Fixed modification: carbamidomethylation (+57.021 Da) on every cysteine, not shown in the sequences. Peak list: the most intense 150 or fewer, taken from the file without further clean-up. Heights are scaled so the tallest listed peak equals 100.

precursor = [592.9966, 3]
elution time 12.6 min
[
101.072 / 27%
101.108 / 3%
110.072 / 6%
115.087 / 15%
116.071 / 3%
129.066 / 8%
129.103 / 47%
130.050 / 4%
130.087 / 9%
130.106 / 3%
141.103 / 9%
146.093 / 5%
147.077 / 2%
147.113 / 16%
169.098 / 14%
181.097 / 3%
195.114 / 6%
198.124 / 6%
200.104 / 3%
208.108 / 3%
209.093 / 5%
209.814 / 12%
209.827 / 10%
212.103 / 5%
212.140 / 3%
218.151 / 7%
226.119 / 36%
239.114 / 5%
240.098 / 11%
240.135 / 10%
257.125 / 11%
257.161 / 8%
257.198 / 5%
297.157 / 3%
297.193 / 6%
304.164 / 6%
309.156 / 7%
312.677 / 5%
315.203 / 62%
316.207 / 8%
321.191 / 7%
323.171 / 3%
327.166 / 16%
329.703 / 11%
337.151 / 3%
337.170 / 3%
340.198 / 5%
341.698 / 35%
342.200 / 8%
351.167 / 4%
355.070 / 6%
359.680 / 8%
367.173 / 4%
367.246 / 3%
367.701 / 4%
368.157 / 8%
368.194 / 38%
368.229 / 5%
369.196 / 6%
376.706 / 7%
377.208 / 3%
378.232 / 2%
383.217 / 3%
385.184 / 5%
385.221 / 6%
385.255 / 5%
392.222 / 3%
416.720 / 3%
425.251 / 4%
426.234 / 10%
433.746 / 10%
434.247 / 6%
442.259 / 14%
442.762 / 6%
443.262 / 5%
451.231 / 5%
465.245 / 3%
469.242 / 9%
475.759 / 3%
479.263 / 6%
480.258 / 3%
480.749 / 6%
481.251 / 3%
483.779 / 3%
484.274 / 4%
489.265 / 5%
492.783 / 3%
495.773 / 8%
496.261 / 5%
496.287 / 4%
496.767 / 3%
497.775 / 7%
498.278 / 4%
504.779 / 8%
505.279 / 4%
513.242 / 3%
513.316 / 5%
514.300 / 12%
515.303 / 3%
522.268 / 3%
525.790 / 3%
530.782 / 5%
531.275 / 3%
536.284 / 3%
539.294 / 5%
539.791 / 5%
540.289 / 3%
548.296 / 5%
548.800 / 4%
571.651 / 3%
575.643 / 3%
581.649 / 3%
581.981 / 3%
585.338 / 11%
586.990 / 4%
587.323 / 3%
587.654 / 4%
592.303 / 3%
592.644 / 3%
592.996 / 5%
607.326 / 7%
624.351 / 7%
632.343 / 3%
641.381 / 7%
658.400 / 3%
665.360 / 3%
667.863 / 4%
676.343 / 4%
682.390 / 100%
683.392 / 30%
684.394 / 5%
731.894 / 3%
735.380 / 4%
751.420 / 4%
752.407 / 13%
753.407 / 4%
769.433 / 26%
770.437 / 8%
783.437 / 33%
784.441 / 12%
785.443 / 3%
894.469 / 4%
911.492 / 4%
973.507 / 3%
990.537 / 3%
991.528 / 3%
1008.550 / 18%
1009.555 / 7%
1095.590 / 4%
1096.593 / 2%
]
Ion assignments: 147.113 (y1); 218.151 (y2); 315.203 (y3); 514.300 (y5); 585.338 (y6); 682.390 (y7); 341.698 (y7^2); 783.437 (y8); 392.222 (y8^2); 911.492 (y9); 1008.550 (y10); 504.779 (y10^2); 257.198 (b2); 129.103 (b2^2); 385.255 (b3); 513.316 (b4); 257.161 (b4^2); 641.381 (b5); 321.191 (b5^2); 769.433 (b6); 385.221 (b6^2); 433.746 (b7^2); 497.775 (b8^2); 1095.590 (b9); 548.296 (b9^2); 632.343 (b11^2); 667.863 (b12^2); 731.894 (b13^2); 130.087 (y1-NH3); 297.193 (y3-H2O); 425.251 (y4-H2O); 426.234 (y4-NH3); 665.360 (y7-NH3); 383.217 (y8-H2O^2); 894.469 (y9-NH3); 990.537 (y10-H2O); 991.528 (y10-NH3); 495.773 (y10-H2O^2); 496.261 (y10-NH3^2); 367.246 (b3-H2O); 368.229 (b3-NH3); 496.287 (b4-NH3); 624.351 (b5-NH3); 312.677 (b5-NH3^2); 751.420 (b6-H2O); 752.407 (b6-NH3); 376.706 (b6-NH3^2); 489.265 (b8-NH3^2); 539.294 (b9-H2O^2); 539.791 (b9-NH3^2); 101.108 (a1); 586.990 (precursor-H2O^3); 592.996 (precursor^3); 141.103 (PA-CO internal); 169.098 (PA internal); 198.124 (QP-CO internal); 200.104 (AQ internal); 226.119 (QP internal); 240.135 (PAA internal); 257.125 (QQ internal); 297.157 (AQP internal); 309.156 (PQT-H2O internal); 327.166 (PQT internal); 368.194 (PAAQ internal); 385.184 (QQQ internal); 465.245 (PAAQP internal); 513.242 (QQQQ internal); 536.284 (PAAQPA internal); 101.072 (imm Q); 316.207 (y3 13C); 342.200 (y7^2 13C); 369.196 (PAAQ internal 13C); 377.208 (b6-NH3^2 13C); 434.247 (b7^2 13C); 496.767 (y10-NH3^2 13C); 498.278 (b8^2 13C); 505.279 (y10^2 13C); 515.303 (y5 13C); 540.289 (b9-NH3^2 13C); 548.800 (b9^2 13C); 587.323 (precursor-H2O^3 13C); 587.654 (precursor-H2O^3 13C2); 683.392 (y7 13C); 684.394 (y7 13C2); 753.407 (b6-NH3 13C); 770.437 (b6 13C); 784.441 (y8 13C); 785.443 (y8 13C2); 1009.555 (y10 13C); 1096.593 (b9 13C)
Possible identities:
1) KKQQQQPQTPAAQPAK, 0.99
Precursor error: +2.1 ppm
Matched intensity: 75%
Measured neutral mass: 1775.968 Da

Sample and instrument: Organism(s): Macrostomum lignano. Sample details: strain: DV1; material: tail tissue; extract: deglycosylated. Proteins were digested with Lys-N. Acquisition: HCD on Q Exactive.